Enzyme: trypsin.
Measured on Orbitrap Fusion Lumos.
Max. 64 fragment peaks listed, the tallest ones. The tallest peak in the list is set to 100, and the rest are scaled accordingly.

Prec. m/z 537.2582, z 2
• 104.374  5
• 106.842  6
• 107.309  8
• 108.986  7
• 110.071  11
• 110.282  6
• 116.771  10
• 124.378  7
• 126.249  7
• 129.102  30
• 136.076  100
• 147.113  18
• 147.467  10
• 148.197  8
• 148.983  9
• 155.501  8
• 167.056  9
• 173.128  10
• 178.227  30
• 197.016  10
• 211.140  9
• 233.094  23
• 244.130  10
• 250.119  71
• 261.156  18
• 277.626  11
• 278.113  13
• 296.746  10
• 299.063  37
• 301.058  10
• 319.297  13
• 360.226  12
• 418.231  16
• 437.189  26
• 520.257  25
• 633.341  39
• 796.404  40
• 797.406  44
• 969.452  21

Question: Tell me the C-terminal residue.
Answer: Lysine (K)

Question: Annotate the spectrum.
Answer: 147.11 (y1 +K); 261.16 (y2 +N); 360.23 (y3 +V); 520.26 (y4 +C[+57.0215]); 633.34 (y5 +I); 796.40 (y6 +Y); 278.11 (b2 +NY); 129.10 (y1-H2O); 244.13 (y2-NH3); 250.12 (a2); 437.19 (int(YIC[+57.0215])); 136.08 (imm. Y)

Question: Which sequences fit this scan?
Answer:
* NYYIC[+57.0215]VNK [99%]

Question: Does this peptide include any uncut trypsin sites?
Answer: None.

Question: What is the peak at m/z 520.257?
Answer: That's y4 at m/z 520.257, in other words the last 4 residues (CVNK), charge 1+.

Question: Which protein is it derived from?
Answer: Uncharacterized protein (PBANKA_0522100, A0A509AGL8), residues 132 to 139.

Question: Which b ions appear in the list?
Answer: b2.